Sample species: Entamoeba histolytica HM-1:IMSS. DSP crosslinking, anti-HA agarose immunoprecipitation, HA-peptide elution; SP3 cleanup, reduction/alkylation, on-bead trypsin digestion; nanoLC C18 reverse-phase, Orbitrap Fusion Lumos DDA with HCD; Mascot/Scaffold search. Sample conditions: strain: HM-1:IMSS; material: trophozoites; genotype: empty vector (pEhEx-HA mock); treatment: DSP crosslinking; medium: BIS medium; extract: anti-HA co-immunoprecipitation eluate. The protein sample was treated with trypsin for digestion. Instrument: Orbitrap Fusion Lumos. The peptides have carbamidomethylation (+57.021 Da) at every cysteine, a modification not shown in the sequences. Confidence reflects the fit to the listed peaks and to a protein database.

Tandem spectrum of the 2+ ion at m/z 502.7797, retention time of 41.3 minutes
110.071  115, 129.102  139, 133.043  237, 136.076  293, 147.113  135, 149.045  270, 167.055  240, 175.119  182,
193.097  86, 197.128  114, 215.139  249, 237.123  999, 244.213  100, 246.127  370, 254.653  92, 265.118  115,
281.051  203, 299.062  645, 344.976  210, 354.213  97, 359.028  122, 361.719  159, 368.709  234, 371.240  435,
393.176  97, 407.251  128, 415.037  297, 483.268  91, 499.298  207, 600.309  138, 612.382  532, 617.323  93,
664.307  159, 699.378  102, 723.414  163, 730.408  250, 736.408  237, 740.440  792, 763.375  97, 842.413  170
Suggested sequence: TYQLQPVR
ID confidence: almost certain
Mods: none
Calculated monoisotopic mass: 1003.5451 Da
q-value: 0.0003
Organism: Entamoeba histolytica
Measured neutral mass: 1003.545 Da
Residues the ladder does not order: T1-Y2, P6-V7
Fragment assignments:
110.071  115 n/a, 129.102  139 n/a, 133.043  237 n/a, 136.076  293 immonium Y, 147.113  135 n/a, 149.045  270 n/a, 167.055  240 n/a, 175.119  182 y1+,
193.097  86 n/a, 197.128  114 int. PV, 215.139  249 n/a, 237.123  999 a2+, 244.213  100 n/a, 246.127  370 n/a, 254.653  92 n/a, 265.118  115 b2+,
281.051  203 n/a, 299.062  645 n/a, 344.976  210 n/a, 354.213  97 y3-NH3+, 359.028  122 n/a, 361.719  159 n/a, 368.709  234 n/a, 371.240  435 y3+,
393.176  97 b3+, 407.251  128 n/a, 415.037  297 n/a, 483.268  91 n/a, 499.298  207 y4+, 600.309  138 n/a, 612.382  532 y5+, 617.323  93 n/a,
664.307  159 n/a, 699.378  102 n/a, 723.414  163 y6-NH3+, 730.408  250 n/a, 736.408  237 n/a, 740.440  792 y6+, 763.375  97 n/a, 842.413  170 n/a